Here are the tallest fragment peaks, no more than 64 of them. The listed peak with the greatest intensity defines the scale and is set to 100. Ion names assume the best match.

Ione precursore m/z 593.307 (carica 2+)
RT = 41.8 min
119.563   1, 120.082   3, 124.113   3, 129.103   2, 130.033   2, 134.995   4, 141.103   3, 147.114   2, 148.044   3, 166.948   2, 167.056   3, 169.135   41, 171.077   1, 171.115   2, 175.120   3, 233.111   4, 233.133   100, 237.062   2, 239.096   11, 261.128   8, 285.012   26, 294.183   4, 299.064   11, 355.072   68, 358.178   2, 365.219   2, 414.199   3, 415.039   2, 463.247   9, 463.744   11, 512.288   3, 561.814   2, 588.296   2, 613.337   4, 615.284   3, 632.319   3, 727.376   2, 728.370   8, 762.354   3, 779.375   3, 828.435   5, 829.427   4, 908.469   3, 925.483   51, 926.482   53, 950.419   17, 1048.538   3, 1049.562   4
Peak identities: y1 +K 147.11; y2 +F 294.18; y3 +A 365.22; y4 +F 512.29; y5 +T 613.34; y6 +N 727.38; y7 +T 828.44; y8 +P 925.48; y8^2 463.25; b2 +M(ox)L 261.13; b3 +P 358.18; y1-H2O 129.10; y8-NH3 908.47; a2 233.13; int(PTNT) 414.20; imm. F 120.08; y8+i 926.48
Peptide: M(ox)LPTNTFAFK - 99%
Bond coverage: 8 of 9
Protein: Tigger transposable element-derived protein 4 (TIGD4, Q8IY51)
Residues: 191-200
Protein's organism: Homo sapiens
Observed mass: 1184.599 Da

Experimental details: Sample species: Homo sapiens. Proteolysis: trypsin. The method of fragmentation was HCD.